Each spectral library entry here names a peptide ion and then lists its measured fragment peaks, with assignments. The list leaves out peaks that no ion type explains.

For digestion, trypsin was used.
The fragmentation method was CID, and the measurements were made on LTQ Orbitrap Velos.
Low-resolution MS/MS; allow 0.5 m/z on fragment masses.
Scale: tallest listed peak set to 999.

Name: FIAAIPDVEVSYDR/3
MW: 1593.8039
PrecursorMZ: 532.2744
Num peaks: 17
320.18 155 y_5++
414.31 181 b_8++
434.28 84 y_7++
453.16 325 y_3
478.84 250 b_9++
540.28 999 y_4
541.25 102 y_4 isotope
562.87 84 b_11-H2O++
571.97 299 b_11++
596.73 75 y_10++
639.30 372 y_5
667.89 337 y_12++
728.44 136 b_7
768.39 222 y_6
827.59 130 b_8
956.45 493 b_9
957.49 123 b_9 isotope
Confidence: very high, 99%

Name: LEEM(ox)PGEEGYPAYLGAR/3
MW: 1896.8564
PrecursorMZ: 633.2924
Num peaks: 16
374.29 623 y_7++
466.34 116 b_8++
519.21 288 b_4
576.35 348 b_10++
579.24 154 y_5
613.31 206 y_11++
660.36 93 b_12++
690.48 285 y_13++
741.97 241 b_13++
747.40 999 y_7
748.37 195 y_7 isotope
802.36 102 b_7
827.08 208 b_15++
988.37 209 b_9
1151.41 364 b_10
1152.35 176 b_10 isotope
Confidence: very high, 99%

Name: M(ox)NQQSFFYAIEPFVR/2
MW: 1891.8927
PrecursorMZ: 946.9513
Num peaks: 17
518.33 936 b_4 or y_4
647.41 999 y_5
648.39 304 y_5 isotope
760.58 280 y_6
831.59 427 y_7
832.58 191 y_7 isotope
994.49 299 y_8
1045.49 148 b_8-NH3
1062.55 154 b_8
1141.82 350 y_9
1142.74 168 y_9 isotope
1229.62 187 b_10-NH3
1246.66 479 b_10
1247.61 206 b_10 isotope
1288.91 134 y_10
1289.74 112 y_10 isotope
1375.72 528 y_11 or b_11
Confidence: very high, 99%